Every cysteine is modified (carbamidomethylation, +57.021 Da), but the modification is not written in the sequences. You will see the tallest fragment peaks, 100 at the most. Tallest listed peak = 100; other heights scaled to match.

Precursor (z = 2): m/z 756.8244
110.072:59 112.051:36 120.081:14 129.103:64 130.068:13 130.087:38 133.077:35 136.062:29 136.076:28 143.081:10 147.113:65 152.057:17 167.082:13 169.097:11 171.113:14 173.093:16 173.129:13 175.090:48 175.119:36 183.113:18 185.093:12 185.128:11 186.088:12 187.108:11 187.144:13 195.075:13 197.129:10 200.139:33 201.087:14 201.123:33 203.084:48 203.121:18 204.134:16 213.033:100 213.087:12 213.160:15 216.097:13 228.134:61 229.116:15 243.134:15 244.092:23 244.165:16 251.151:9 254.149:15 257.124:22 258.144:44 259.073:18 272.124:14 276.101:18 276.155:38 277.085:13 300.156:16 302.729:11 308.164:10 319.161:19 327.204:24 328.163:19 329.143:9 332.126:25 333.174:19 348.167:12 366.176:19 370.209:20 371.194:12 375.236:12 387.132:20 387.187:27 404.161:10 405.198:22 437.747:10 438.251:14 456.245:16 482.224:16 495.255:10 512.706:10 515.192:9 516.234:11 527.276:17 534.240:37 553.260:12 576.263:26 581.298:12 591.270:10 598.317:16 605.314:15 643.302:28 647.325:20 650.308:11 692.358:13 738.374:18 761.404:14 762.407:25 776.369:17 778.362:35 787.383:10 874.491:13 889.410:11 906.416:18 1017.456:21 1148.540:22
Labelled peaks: 147.113 -> y1, 276.155 -> y2, 405.198 -> y3, 534.240 -> y4, 647.325 -> y5, 778.362 -> y6, 906.416 -> y7, 203.084 -> b2, 332.126 -> b3, 129.103 -> y1-H2O, 130.087 -> y1-NH3, 258.144 -> y2-H2O, 387.187 -> y3-H2O, 516.234 -> y4-H2O, 1017.456 -> y8-NH3, 175.090 -> a2, 404.161 -> internal-M(+15.99)QQ
Candidate: MAEM(+15.99)QQMLEEEK
Match probability: 0.99
Other candidates: none found
PTMs: oxidation on M4
Chemical formula: C60H101N15O24S3
Precursor mass error: +2.4 ppm
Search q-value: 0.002
Organism: Caenorhabditis elegans
Measured neutral mass: 1511.634 Da

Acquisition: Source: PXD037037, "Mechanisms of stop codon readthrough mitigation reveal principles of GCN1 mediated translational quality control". Species in the dataset: Caenorhabditis elegans and Homo sapiens. Proteins were cut into peptides with trypsin. Fragmentation by HCD; spectra measured on Q Exactive HF.